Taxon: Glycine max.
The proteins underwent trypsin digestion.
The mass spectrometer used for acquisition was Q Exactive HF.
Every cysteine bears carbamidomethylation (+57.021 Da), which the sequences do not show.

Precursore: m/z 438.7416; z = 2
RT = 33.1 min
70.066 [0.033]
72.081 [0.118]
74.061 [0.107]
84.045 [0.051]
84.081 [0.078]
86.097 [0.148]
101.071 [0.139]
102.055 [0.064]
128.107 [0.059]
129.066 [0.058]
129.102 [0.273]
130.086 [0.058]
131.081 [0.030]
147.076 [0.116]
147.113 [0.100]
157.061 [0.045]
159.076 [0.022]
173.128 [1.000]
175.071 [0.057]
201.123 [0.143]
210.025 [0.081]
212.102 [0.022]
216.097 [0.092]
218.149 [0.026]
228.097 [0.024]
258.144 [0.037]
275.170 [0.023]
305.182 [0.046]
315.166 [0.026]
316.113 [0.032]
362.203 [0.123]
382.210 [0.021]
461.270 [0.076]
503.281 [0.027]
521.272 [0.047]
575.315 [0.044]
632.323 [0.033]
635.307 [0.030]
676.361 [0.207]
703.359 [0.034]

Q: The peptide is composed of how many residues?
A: The peptide has 9 residues.

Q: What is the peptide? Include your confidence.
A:
  TVTNVGSAK | confident

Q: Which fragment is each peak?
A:
72.08,immonium V
74.06,a1
84.08,immonium K-NH3
129.10,y1-H2O
130.09,y1-NH3
131.08,internal SA-CO
147.11,y1
159.08,internal SA
173.13,a2
201.12,b2
216.10,internal TN
218.15,y2
305.18,y3
315.17,internal VTN
362.20,y4
461.27,y5
575.32,y6
676.36,y7

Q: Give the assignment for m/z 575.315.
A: The ion y6 gives the peak at m/z 575.315; it corresponds to the last 6 residues (NVGSAK), charge 1+.

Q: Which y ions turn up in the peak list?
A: y1, y2, y3, y4, y5, y6 and y7.